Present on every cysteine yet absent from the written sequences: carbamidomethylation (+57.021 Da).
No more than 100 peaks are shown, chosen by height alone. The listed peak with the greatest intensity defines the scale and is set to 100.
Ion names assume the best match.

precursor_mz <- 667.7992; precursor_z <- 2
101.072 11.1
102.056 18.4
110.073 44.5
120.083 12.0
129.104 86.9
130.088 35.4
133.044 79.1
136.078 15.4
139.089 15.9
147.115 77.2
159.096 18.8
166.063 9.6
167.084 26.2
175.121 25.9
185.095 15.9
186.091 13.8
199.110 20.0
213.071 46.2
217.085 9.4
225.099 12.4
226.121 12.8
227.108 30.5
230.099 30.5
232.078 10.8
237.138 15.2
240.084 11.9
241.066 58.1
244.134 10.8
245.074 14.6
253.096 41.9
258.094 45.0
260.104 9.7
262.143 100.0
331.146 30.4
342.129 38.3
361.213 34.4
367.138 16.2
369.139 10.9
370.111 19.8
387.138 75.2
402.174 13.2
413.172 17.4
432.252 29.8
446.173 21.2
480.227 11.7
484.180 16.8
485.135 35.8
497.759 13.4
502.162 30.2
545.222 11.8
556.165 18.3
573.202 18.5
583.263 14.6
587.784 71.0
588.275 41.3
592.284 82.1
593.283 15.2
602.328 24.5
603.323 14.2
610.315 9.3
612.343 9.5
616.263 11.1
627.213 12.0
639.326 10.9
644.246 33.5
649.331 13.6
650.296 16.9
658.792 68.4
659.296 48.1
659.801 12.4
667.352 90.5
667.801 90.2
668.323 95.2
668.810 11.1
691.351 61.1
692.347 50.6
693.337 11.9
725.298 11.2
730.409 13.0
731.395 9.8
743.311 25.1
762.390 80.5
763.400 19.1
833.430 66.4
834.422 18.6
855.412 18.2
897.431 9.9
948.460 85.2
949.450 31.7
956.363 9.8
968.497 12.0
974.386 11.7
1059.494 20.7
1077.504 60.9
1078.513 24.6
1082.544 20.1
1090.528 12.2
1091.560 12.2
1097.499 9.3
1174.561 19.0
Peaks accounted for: immonium E (102.056), y1-18 (129.104), y1-17 (130.088), a1 (133.044), y1 (147.115), PE-28 internal (199.110), PE internal (227.108), a2 (230.099), CA internal (232.078), b2-18 (240.084), y2-18 (244.134), b2 (258.094), y2 (262.143), AVC internal (331.146), y3 (361.213), b3 (387.138), PEDA internal (413.172), y4 (432.252), b4 (502.162), b5 (573.202), y11^2+ (587.784), y5 (592.284), y5 isotope (593.283), b6 (644.246), parent-18^2+ (658.792), parent-18^2+ isotope (659.296), parent-18^2+ 2nd isotope (659.801), parent^2+ (667.801), y6 (691.351), b7-18 (725.298), b7 (743.311), y7 (762.390), y7 isotope (763.400), y8 (833.430), y9 (948.460), b9-18 (956.363), b9 (974.386), y10-18 (1059.494), y10 (1077.504), y10 isotope (1078.513), y11 (1174.561)
ID: CPEDAAVCAVDK
Probability: 99%
Theoretical neutral mass: 1333.5642 Da | Precursor error: +14.7 ppm | Intensity explained: 58% | Backbone bonds with an ion: 11 of 11 | Protein match: Cation-independent mannose-6-phosphate receptor (IGF2R, P11717) | Residues: 531-542 | Species: Homo sapiens | Observed mass: 1333.584 Da | Peptide ends: one end was not made by the enzyme | Order taken from the database: none

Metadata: The sample material stems from Homo sapiens. Recorded for this sample: strain: HK-2; material: cells; treatment: sodium oxalate. The digestion used trypsin. Acquired on Q Exactive with HCD.